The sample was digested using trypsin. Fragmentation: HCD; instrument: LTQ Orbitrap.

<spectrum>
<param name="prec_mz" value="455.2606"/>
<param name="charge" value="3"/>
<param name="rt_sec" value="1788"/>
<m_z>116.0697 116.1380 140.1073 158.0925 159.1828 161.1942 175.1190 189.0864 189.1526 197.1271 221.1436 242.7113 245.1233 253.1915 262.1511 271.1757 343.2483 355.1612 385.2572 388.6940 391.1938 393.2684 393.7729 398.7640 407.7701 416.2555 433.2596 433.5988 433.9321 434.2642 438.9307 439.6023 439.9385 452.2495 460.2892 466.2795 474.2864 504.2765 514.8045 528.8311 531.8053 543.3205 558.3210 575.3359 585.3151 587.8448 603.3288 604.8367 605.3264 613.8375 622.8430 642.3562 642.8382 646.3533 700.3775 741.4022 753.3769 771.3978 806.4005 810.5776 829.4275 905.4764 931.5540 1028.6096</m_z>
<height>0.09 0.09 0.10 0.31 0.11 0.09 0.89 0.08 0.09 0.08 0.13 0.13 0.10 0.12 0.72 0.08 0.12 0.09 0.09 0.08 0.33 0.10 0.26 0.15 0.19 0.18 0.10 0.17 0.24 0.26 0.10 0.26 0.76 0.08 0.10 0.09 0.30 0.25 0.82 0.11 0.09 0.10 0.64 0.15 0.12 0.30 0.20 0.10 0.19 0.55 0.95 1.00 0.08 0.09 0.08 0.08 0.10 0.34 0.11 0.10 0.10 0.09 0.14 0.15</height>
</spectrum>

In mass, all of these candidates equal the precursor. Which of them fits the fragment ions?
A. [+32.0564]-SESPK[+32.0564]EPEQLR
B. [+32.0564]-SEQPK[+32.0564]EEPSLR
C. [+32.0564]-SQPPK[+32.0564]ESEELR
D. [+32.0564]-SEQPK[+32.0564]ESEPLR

A; [+32.0564]-SESPK[+32.0564]EPEQLR. Matches among the b and y ions: 9 for A, 3 for B, 2 for C and 4 for D.

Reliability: 90%
Peak assignments:
158.0925	y1-NH3
175.1190	y1
221.1436	a2
271.1757	y2-NH3
355.1612	PEQ internal
466.2795	y7^2
474.2864	ESPK[+32.0564] internal
514.8045	y8^2
558.3210	y9^2
613.8375	y10-H2O^2
622.8430	y10^2
642.3562	y5
771.3978	y6
931.5540	y7
1028.6096	y8